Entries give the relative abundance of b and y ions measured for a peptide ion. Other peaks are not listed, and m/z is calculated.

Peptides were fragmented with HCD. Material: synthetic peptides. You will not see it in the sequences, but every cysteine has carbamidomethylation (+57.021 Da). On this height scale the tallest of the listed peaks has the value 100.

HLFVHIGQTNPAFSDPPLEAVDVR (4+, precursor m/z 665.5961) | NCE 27
175.119 2 y1
251.150 9 b2
274.187 37 y2
317.677 2 b5++
374.219 1 b6++
383.205 4 b10+++
389.214 3 y3
398.219 2 b3
415.556 6 b11+++
439.235 8 b12+++
449.753 11 y8++
466.759 2 b8++
488.283 5 y4
497.287 2 b4
498.280 100 y9++
517.269 3 b14+++
517.283 3 b9++
555.793 3 y10++
559.320 11 y5
574.304 60 b10++
587.962 10 b16+++
620.313 2 b17+++
622.830 10 b11++
634.346 4 b5
658.349 59 b12++
672.843 1 y12++
688.362 16 y6
731.883 12 b13++
747.430 4 b6
754.722 1 y21+++
756.888 1 y14++
775.399 6 b14++
801.446 9 y7
832.913 42 b15++
881.439 4 b16++
898.499 29 y8
932.510 2 b8
986.507 1 b18++
995.552 30 y9
1033.558 1 b9
1051.029 1 b19++
1086.547 1 b20++
1110.579 2 y10
1147.601 7 b10
1197.611 3 y11
1344.679 2 y12

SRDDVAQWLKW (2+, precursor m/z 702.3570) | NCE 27
205.097 14 y1
244.140 1 b2
333.192 41 y2
359.167 2 b3
386.683 3 b7++
446.276 7 y3
474.194 7 b4
479.723 13 b8++
536.265 5 b9++
573.263 7 b5
600.312 7 b10++
632.355 5 y4
644.300 8 b6
760.414 2 y5
772.358 46 b7
831.451 2 y6
958.438 46 b8
1045.547 2 y8
1071.522 100 b9
1160.573 2 y9
1199.617 10 b10

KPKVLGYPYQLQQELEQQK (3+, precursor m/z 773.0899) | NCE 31
147.113 92 y1
226.155 27 b2
275.171 19 y2
442.274 34 b8++
523.805 28 b9++
532.273 27 y4
587.835 49 b10++
644.377 45 b11++
645.357 56 y5
708.406 16 b12++
766.391 39 y12++
774.399 43 y6
786.487 100 b7
876.434 18 y14++
902.458 62 y7
1030.516 61 y8
1046.603 50 b9
1143.600 75 y9
1174.662 46 b10
1271.659 24 y10

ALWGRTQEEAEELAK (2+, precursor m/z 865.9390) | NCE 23
147.113 53 y1
218.150 75 y2
331.234 29 y3
460.277 23 y4
636.304 26 b11++
700.826 100 b12++
757.368 23 b13++
792.886 23 b14++
1071.522 26 b9
1271.601 21 b11
1400.644 51 b12
1513.728 20 b13
1584.765 28 b14

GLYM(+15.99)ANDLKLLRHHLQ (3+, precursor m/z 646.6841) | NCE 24
147.076 36 y1
171.113 40 b2
260.160 21 y2
334.176 38 b3
345.693 1 y5++
397.219 10 y3
402.235 1 y6++
458.777 4 y7++
481.212 16 b4
522.825 3 y8++
534.278 3 y4
552.249 5 b5
568.294 1 b10++
579.367 20 y9++
636.880 10 y10++
690.379 4 y5
693.902 33 y11++
702.887 2 b12++
729.420 98 y12++
781.319 2 b7
802.938 92 y13++
839.946 19 b14++
884.470 100 y14++
896.488 21 b15++
916.548 3 y7
1157.727 1 y9

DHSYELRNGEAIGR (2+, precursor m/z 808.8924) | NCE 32
175.119 15 y1
232.140 3 y2
253.093 21 b2
340.125 7 b3
416.262 9 y4
493.281 7 y9++
557.802 2 y10++
602.326 2 y6
632.231 4 b5
636.784 4 b11++
639.333 2 y11++
682.849 5 y12++
693.326 2 b12++
716.369 6 y7
751.379 100 y13++
985.554 2 y9
1201.523 2 b10
1442.666 2 b13

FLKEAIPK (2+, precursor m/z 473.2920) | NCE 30
147.113 14 y1
244.166 100 y2
261.160 12 b2
343.216 19 y6++
357.250 3 y3
389.255 2 b3
399.758 15 y7++
428.287 6 y4
518.297 6 b4
557.329 19 y5
589.334 21 b5
685.424 57 y6
702.419 26 b6
798.508 9 y7

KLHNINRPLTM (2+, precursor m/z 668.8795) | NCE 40
150.058 10 y1
242.186 10 b2
251.106 15 y2
379.245 10 b3
461.243 16 y4
548.290 27 y9++
617.344 6 y5
731.387 29 y6
844.471 41 y7
958.514 100 y8
1095.573 27 y9
1208.657 10 y10

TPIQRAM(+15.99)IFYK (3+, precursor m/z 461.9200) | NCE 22
147.113 7 y1
199.108 14 b2
298.679 2 b5++
310.176 3 y2
312.192 3 b3
407.716 1 b7++
440.250 1 b4
457.245 3 y3
464.258 4 b8++
472.755 8 y7++
536.784 45 y8++
537.792 11 b9++
570.329 3 y4
593.326 100 y9++
619.324 4 b10++
641.852 74 y10++
717.364 1 y5
788.401 1 y6
927.508 1 b8

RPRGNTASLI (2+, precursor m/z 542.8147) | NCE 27
132.102 11 y1
245.186 16 y2
254.161 22 b2
291.167 4 b5++
341.691 10 b6++
377.209 9 b7++
410.262 6 b3
420.725 52 b8++
477.267 100 b9++
831.468 18 y8
928.521 25 y9

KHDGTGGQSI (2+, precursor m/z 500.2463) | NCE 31
110.071 8 H immonium
132.102 55 y1
219.134 100 y2
266.161 25 b2
381.188 21 b3
391.183 41 b8++
434.699 35 b9++
539.257 13 b5
596.279 14 b6
653.300 33 b7
781.359 92 b8
868.391 38 b9

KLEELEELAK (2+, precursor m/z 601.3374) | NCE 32
147.113 70 y1
218.150 69 y2
242.186 19 b2
331.234 36 y3
371.229 14 b3
371.703 2 b6++
436.224 3 b7++
460.277 23 y4
500.271 9 b4
528.285 1 b9++
589.319 24 y5
613.356 15 b5
702.403 24 y6
742.398 20 b6
831.446 29 y7
871.441 53 b7
960.488 100 y8
984.525 35 b8
1055.562 24 b9
1073.573 71 y9

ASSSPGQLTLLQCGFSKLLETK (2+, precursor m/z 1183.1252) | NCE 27
248.160 1 y2
377.203 1 y3
490.287 2 y4
1017.059 10 y18++
1022.588 2 y9
1060.575 2 y19++
1104.091 2 y20++
1182.619 5 y10
1183.632 100 b12
1310.677 3 y11
1423.761 2 y12
1536.845 2 y13
1637.893 3 y14
1750.977 1 y15

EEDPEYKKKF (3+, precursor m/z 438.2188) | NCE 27
166.086 24 y1
294.181 3 y2
357.221 7 y5++
421.742 6 y6++
470.269 100 y7++
527.782 38 y8++
550.371 2 y4
574.285 32 b9++
592.303 5 y9++
713.434 6 y5
842.477 3 y6